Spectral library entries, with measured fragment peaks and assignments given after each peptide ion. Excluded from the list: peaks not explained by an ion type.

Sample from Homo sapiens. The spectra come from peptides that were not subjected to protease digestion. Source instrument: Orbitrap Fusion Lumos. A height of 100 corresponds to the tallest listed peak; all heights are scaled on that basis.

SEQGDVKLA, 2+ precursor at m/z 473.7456
[101.071, 20] = imm Q
[102.055, 3] = imm E
[186.088, 3] = internal QG
[189.088, 100] = a2
[199.072, 4] = b2-H2O
[203.140, 18] = y2
[217.083, 62] = b2
[228.171, 11] = internal VK
[272.125, 3] = internal GDV
[301.115, 11] = internal QGD
[327.131, 3] = b3-H2O
[331.235, 41] = y3
[345.142, 11] = b3
[400.184, 10] = internal QGDV
[400.220, 7] = internal GDVK
[430.304, 21] = y4
[499.180, 5] = b5-H2O
[517.191, 7] = b5
[545.331, 9] = y5
[598.249, 6] = b6-H2O
[602.353, 52] = y6
[616.260, 10] = b6
[712.402, 78] = y7-H2O
[713.386, 59] = y7-NH3
[730.413, 61] = y7
[744.355, 3] = b7
[857.439, 7] = b8
Probability: 99%

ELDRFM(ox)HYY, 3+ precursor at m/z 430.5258
[102.055, 5] = a1
[110.072, 21] = imm H
[120.081, 17] = imm F
[136.076, 100] = imm Y
[182.082, 11] = y1
[215.140, 12] = a2
[225.124, 10] = b2-H2O
[345.145, 19] = y2
[464.212, 5] = b7-H2O 2+
[482.205, 7] = y3
[496.253, 18] = b4-H2O
[566.241, 9] = internal DRFM(ox)
[588.273, 12] = internal RFM(ox)H
[643.322, 6] = b5-H2O
[790.358, 16] = b6-H2O
[868.412, 16] = y6-CH4SO
[927.417, 8] = b7-H2O
[932.411, 10] = y6
[983.439, 49] = y7-CH4SO
[1047.438, 50] = y7
[1096.524, 10] = y8-CH4SO
[1160.521, 8] = y8
Probability: 99%

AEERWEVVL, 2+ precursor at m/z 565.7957
[102.055, 1] = imm E
[132.102, 7] = y1
[173.093, 2] = a2
[199.145, 1] = internal VV
[201.088, 2] = b2
[231.171, 10] = y2
[486.232, 2] = b4
[601.275, 1] = internal EERW
[773.360, 4] = a6
[801.356, 47] = b6
[872.429, 16] = a7
[900.424, 100] = b7
[930.507, 4] = y7
[971.498, 11] = a8
[999.493, 34] = b8
Probability: 99%